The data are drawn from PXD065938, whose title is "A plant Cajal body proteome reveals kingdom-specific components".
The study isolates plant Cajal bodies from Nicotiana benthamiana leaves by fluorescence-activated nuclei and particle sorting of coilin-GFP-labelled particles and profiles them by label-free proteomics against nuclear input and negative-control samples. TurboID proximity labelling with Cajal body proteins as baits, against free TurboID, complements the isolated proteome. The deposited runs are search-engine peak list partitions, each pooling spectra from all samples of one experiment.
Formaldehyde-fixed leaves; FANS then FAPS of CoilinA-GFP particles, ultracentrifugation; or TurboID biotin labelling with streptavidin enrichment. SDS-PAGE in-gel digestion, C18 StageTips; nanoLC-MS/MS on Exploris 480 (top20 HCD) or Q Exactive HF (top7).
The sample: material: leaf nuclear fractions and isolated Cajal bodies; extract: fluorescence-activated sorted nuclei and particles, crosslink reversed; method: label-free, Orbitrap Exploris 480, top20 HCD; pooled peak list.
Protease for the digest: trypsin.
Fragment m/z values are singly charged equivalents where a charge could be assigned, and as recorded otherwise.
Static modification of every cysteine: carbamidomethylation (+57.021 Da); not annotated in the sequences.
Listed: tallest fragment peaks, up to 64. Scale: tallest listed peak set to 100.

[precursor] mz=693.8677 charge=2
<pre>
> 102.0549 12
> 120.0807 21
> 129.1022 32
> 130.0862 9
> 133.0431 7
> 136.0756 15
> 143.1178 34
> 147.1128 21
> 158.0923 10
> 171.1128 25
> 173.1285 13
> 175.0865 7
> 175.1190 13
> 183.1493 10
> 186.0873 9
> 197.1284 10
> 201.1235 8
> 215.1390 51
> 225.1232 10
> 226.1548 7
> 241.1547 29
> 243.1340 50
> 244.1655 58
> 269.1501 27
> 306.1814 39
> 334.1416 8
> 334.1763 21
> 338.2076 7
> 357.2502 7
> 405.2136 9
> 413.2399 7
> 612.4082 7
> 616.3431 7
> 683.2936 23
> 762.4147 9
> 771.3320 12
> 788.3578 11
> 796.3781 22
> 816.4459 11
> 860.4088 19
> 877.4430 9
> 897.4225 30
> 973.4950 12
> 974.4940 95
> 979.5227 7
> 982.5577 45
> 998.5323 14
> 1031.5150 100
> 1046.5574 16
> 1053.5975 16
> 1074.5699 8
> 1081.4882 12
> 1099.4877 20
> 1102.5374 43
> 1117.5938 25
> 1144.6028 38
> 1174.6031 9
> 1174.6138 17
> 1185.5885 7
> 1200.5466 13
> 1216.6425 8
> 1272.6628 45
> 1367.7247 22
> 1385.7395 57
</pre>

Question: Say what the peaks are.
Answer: 147.11 -> y1+, 244.17 -> y2+, 357.25 -> y3+, 762.41 -> y6+, 877.44 -> y7+, 974.49 -> y8+, 1031.52 -> y9+, 1144.60 -> y10+, 243.13 -> b2+, 413.24 -> b4+, 129.10 -> y1-H2O+, 130.09 -> y1-NH3+, 226.15 -> y2-H2O+, 860.41 -> y7-NH3+, 225.12 -> b2-H2O+, 338.21 -> b3-H2O+, 102.05 -> a1+, 215.14 -> a2+, 405.21 -> internal-QYL, 136.08 -> imm(Y)

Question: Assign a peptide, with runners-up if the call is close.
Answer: ELLGPDNQYLPK [very strong]

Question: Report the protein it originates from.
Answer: Importin-5-like (LOC104210504, A0A1U7UU69, Nicotiana sylvestris), residues 377 to 388; it is shared, with other genes numbering 2.

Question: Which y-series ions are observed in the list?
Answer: y1, y2, y3, y6, y7, y8, y9 and y10.